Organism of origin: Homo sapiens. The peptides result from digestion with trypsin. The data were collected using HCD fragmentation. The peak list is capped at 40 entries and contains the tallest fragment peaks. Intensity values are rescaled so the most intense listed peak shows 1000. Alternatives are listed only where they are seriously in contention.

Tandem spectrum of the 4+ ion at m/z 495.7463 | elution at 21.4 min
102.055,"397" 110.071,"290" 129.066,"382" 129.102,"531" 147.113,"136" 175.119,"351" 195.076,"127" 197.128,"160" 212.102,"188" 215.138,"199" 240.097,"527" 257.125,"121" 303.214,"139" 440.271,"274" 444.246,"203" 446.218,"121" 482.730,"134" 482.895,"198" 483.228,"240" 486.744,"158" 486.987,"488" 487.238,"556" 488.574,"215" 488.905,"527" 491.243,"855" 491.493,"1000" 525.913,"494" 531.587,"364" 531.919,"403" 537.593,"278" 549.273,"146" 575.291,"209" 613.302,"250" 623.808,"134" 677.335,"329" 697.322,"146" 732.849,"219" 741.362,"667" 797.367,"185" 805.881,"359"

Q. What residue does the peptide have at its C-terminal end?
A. Residue: arginine (R).

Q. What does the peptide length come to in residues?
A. It contains 15 residues.

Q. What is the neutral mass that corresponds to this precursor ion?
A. 1978.956 Da, calculated as (m/z − 1.00728) × 4.

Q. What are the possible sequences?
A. QQLEQQQRENEEHKR (confidence 99%)

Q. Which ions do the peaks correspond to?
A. y_1 at 175.119, y_2 at 303.214, y_3 at 440.271, y_8²⁺ at 549.273, y_9²⁺ at 613.302, y_10²⁺ at 677.335, y_11²⁺ at 741.362, y_12²⁺ at 805.881, y_12³⁺ at 537.593, y_13³⁺ at 575.291, b_2 at 257.125, y_11-NH3²⁺ at 732.849, y_12-NH3²⁺ at 797.367, b_2-NH3 at 240.097, b_11-H2O²⁺ at 697.322, parent-H2O⁴⁺ at 491.243, parent-NH3⁴⁺ at 491.493, imm(E) at 102.055, imm(H) at 110.071

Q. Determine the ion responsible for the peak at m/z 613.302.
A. Assignment for m/z 613.302: y_9²⁺, i.e. the last 9 residues (QRENEEHKR), charge 2+.